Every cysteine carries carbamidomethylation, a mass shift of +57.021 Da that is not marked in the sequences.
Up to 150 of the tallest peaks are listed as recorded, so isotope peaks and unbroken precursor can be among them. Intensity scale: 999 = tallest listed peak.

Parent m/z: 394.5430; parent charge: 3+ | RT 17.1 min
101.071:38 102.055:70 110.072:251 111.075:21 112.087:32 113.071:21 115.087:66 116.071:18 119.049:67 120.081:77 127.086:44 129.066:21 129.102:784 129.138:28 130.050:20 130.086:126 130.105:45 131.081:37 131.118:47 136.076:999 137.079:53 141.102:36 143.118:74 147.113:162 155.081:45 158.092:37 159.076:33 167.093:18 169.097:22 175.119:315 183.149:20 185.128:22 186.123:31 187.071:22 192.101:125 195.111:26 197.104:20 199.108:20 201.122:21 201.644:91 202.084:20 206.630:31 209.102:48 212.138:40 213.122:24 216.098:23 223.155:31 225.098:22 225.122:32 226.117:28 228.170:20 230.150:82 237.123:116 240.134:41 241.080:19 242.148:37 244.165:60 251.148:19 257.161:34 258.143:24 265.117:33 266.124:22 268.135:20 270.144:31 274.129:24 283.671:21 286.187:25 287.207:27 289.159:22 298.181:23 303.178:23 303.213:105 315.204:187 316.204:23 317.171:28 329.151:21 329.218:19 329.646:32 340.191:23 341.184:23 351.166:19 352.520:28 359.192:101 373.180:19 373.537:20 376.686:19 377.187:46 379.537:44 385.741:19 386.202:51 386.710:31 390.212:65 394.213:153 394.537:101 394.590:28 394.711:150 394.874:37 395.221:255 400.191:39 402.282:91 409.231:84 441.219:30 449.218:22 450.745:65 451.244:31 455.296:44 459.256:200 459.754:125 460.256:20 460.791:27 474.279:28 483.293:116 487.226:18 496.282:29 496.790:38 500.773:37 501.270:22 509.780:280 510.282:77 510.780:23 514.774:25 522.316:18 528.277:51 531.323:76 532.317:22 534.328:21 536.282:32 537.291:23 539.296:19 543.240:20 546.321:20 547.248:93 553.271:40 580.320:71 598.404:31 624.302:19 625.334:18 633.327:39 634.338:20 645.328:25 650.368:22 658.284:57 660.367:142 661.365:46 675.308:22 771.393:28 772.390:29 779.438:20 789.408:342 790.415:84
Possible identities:
1. YTKEEEVKR (near certain, 99%)
Modified residues: none | Molecular formula: C51H84N14O18 | Theoretical neutral mass: 1180.6088 Da | Mass error: -1.4 ppm | Bonds covered: 8 of 8 | Source protein: Myotubularin-related protein 12 (Mtmr12, Q80TA6) | Residues the ladder does not order: none
Identified fragments:
imm(E)	102.055
imm(R-NH3)	112.087
imm(Y)	136.076
imm(Y) isotope	137.079
y1-NH3	158.092
y1	175.119
y3 2+	201.644
int TK-H2O	212.138
int VK	228.170
int TK	230.150
a2	237.123
int KE-H2O	240.134
y4-H2O 2+	257.161
int KE	258.143
b2	265.117
y2-NH3	286.187
y2	303.213
y8 3+	340.191
int TKE-H2O	341.184
int TKE	359.192
y6-H2O 2+	386.202
y3	402.282
y7-NH3 2+	450.745
y7-NH3 2+ isotope	451.244
y7 2+	459.256
y7 2+ isotope	459.754
y7 2+ 2nd isotope	460.256
y8-H2O 2+	500.773
y8 2+	509.780
y8 2+ isotope	510.282
y8 2+ 2nd isotope	510.780
y4	531.323
y5	660.367
y5 isotope	661.365
y6-H2O	771.393
y6	789.408
y6 isotope	790.415

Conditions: organism=Mus musculus. Sample details: genotype: wild type; material: lung; extract: integral membrane fraction (carbonate-extracted); time: adult. The digestion used trypsin.